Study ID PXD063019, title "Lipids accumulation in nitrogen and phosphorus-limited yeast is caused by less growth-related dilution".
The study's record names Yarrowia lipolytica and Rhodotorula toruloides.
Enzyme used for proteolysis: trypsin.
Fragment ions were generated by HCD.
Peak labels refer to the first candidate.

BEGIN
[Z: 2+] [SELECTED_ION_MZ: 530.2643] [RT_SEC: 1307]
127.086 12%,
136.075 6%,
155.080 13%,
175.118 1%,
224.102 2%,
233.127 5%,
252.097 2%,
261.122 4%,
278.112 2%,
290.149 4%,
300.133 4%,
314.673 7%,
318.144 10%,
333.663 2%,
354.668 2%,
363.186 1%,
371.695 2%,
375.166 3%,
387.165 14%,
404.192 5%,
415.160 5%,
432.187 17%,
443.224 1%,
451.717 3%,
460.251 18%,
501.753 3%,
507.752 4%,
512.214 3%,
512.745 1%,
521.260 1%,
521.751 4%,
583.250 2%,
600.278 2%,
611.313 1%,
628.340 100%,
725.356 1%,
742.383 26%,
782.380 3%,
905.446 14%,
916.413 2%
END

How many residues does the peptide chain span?
The peptide is 10 residues long.

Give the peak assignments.
175.118 is y1, 460.251 is y4, 628.340 is y6, 314.673 is y6++, 742.383 is y7, 371.695 is y7++, 905.446 is y8, 501.753 is y9++, 155.080 is b2, 318.144 is b3, 432.187 is b4, 600.278 is b6, 443.224 is y4-NH3, 611.313 is y6-NH3, 725.356 is y7-NH3, 300.133 is b3-H2O, 415.160 is b4-NH3, 512.214 is b5-NH3, 583.250 is b6-NH3, 127.086 is a2, 290.149 is a3, 404.192 is a4, 521.260 is prec-H2O++, 521.751 is prec-NH3++, 233.127 is internal PY-CO, 261.122 is internal PY, 278.112 is internal YN, 375.166 is internal PYN, 136.075 is imm(Y)

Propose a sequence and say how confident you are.
GPYNPAPTSR, 99%

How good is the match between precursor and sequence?
The calculated m/z is 530.2645, so the error is -0.4 ppm.

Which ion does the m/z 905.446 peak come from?
For m/z 905.446, the assignment is y8: the last 8 residues (YNPAPTSR), charge 1+.

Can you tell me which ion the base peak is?
The peak at m/z 628.340 comes from y6, that is, the last 6 residues (PAPTSR), charge 1+.